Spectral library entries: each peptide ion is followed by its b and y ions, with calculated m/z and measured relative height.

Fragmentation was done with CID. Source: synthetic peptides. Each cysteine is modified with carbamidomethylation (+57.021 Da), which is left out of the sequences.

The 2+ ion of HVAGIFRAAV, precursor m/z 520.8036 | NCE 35
mz=804.473 int=1.00 y8;
mz=237.135 int=0.39 b2;
mz=462.264 int=0.17 b9^2+;
mz=733.436 int=0.17 y7;
mz=903.541 int=0.11 y9;
mz=563.330 int=0.07 y5;
mz=478.277 int=0.04 b5;
mz=426.746 int=0.03 b8^2+;
mz=308.172 int=0.03 b3;
mz=391.227 int=0.03 b7^2+;
mz=676.414 int=0.02 y6;
mz=416.262 int=0.01 y4;
mz=365.193 int=0.01 b4;
mz=625.346 int=0.01 b6;
mz=452.274 int=0.01 y9^2+;
mz=923.521 int=0.01 b9;
mz=313.176 int=0.01 b6^2+;
mz=781.447 int=0.01 b7;
mz=852.484 int=0.01 b8;
mz=189.123 int=0.01 y2;
mz=367.221 int=0.01 y7^2+;
mz=260.160 int=0.01 y3;
mz=402.740 int=0.01 y8^2+;
mz=282.169 int=0.01 y5^2+

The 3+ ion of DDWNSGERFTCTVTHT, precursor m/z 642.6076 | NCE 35
mz=755.341 int=1.00 y13^2+;
mz=848.381 int=0.74 y14^2+;
mz=698.320 int=0.42 y12^2+;
mz=654.804 int=0.30 y11^2+;
mz=718.319 int=0.23 y6;
mz=604.752 int=0.21 b10^2+;
mz=903.879 int=0.18 b15^2+;
mz=618.215 int=0.16 b5;
mz=558.288 int=0.14 y5;
mz=561.772 int=0.12 y9^2+;
mz=819.367 int=0.10 y7;
mz=417.140 int=0.10 b3;
mz=531.183 int=0.09 b4;
mz=554.228 int=0.09 b9^2+;
mz=626.293 int=0.08 y10^2+;
mz=358.172 int=0.07 y3;
mz=784.825 int=0.07 b13^2+;
mz=735.291 int=0.06 b12^2+;
mz=480.694 int=0.05 b8^2+;
mz=684.767 int=0.05 b11^2+;
mz=231.061 int=0.05 b2;
mz=457.241 int=0.05 y4;
mz=410.187 int=0.04 y7^2+;
mz=359.663 int=0.03 y6^2+;
mz=966.435 int=0.03 y8;
mz=835.349 int=0.03 b14^2+;
mz=804.279 int=0.03 b7;
mz=960.381 int=0.03 b8;
mz=1107.449 int=0.02 b9;
mz=1208.497 int=0.02 b10;
mz=257.124 int=0.02 y2;
mz=483.721 int=0.02 y8^2+;
mz=905.894 int=0.01 y15^2+;
mz=675.237 int=0.01 b6;
mz=229.124 int=0.01 y4^2+;
mz=1122.536 int=0.01 y9;
mz=1368.527 int=0.01 b11;
mz=1308.600 int=0.01 y11

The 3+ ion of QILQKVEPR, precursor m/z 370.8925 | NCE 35
mz=435.264 int=1.00 y7^2+;
mz=314.692 int=0.73 y5^2+;
mz=272.172 int=0.66 y2;
mz=378.722 int=0.43 y6^2+;
mz=401.214 int=0.38 y3;
mz=242.150 int=0.18 b2;
mz=250.645 int=0.13 y4^2+;
mz=500.283 int=0.11 y4;
mz=175.119 int=0.11 y1;
mz=355.234 int=0.10 b3;
mz=491.806 int=0.07 y8^2+;
mz=611.388 int=0.04 b5;
mz=201.111 int=0.04 y3^2+;
mz=483.293 int=0.03 b4;
mz=628.378 int=0.02 y5;
mz=136.589 int=0.01 y2^2+

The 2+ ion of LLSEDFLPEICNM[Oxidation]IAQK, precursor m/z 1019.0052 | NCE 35
mz=1219.581 int=1.00 y10;
mz=818.429 int=0.17 b7;
mz=880.402 int=0.13 y7;
mz=1332.665 int=0.10 y11;
mz=705.345 int=0.08 b6;
mz=1157.609 int=0.05 b10;
mz=993.486 int=0.05 y8;
mz=905.921 int=0.03 y15^2+;
mz=1479.733 int=0.03 y12;
mz=558.277 int=0.03 b5;
mz=720.371 int=0.02 y6;
mz=1122.528 int=0.02 y9;
mz=1691.802 int=0.02 b14;
mz=1044.525 int=0.02 b9;
mz=459.293 int=0.02 y4;
mz=1594.760 int=0.01 y13;
mz=346.208 int=0.01 y3;
mz=610.294 int=0.01 y10^2+;
mz=1317.640 int=0.01 b11;
mz=1762.839 int=0.01 b15;
mz=443.250 int=0.01 b4;
mz=862.405 int=0.01 y14^2+;
mz=606.328 int=0.01 y5;
mz=1890.898 int=0.01 b16;
mz=1578.718 int=0.01 b13;
mz=915.482 int=0.01 b8;
mz=962.463 int=0.01 y16^2+;
mz=314.207 int=0.01 b3;
mz=1431.682 int=0.01 b12;
mz=1810.835 int=0.01 y15;
mz=666.836 int=0.01 y11^2+;
mz=797.884 int=0.01 y13^2+;
mz=740.370 int=0.01 y12^2+;
mz=1723.803 int=0.01 y14

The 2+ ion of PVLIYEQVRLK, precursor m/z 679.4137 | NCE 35
mz=935.531 int=1.00 y7;
mz=581.353 int=0.75 y9^2+;
mz=1048.615 int=0.35 y8;
mz=772.468 int=0.34 y6;
mz=310.213 int=0.33 b3;
mz=1161.699 int=0.26 y9;
mz=643.425 int=0.25 y5;
mz=549.819 int=0.19 b9^2+;
mz=630.887 int=0.17 y10^2+;
mz=416.298 int=0.16 y3;
mz=423.297 int=0.14 b4;
mz=515.366 int=0.14 y4;
mz=1098.631 int=0.13 b9;
mz=1211.715 int=0.10 b10;
mz=586.360 int=0.10 b5;
mz=197.128 int=0.08 b2;
mz=715.403 int=0.07 b6;
mz=606.361 int=0.07 b10^2+;
mz=843.461 int=0.07 b7;
mz=942.529 int=0.07 b8;
mz=524.811 int=0.06 y8^2+;
mz=468.269 int=0.05 y7^2+;
mz=260.197 int=0.04 y2;
mz=1260.767 int=0.02 y10;
mz=322.216 int=0.01 y5^2+